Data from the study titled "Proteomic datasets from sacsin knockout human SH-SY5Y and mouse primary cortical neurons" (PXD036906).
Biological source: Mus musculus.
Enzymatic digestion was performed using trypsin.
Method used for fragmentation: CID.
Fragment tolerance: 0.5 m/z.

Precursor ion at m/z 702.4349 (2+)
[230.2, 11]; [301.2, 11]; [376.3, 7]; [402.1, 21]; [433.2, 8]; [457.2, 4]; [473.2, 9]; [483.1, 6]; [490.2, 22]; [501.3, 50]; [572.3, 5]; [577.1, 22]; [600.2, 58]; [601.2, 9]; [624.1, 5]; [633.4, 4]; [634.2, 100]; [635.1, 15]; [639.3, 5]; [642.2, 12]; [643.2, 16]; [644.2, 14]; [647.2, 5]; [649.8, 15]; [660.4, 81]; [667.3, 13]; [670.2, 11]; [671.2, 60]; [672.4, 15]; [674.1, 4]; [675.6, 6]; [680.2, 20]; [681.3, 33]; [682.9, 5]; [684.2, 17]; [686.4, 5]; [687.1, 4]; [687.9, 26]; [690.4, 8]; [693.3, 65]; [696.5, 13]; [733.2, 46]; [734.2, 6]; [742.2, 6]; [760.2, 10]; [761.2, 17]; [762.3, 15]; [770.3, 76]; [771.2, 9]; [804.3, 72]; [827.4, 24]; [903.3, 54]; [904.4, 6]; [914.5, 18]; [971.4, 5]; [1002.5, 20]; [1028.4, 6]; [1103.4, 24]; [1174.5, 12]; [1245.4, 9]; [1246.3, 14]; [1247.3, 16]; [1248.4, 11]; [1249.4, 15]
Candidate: (tmt)-AQATSLINK(tmt), 75%
Measured neutral mass: 1402.855 Da
Ions assigned: 301.2 is b1 | 376.3 is y1 | 402.1 is y5^2 | 473.2 is y2-NH3 | 483.1 is b3-NH3 | 490.2 is y2 | 670.2 is b5-H2O | 671.2 is b5-NH3 | 672.4 is b5-NH3+i | 693.3 is precursor-H2O^2 | 914.5 is b7 | 1028.4 is b8 | 1103.4 is y8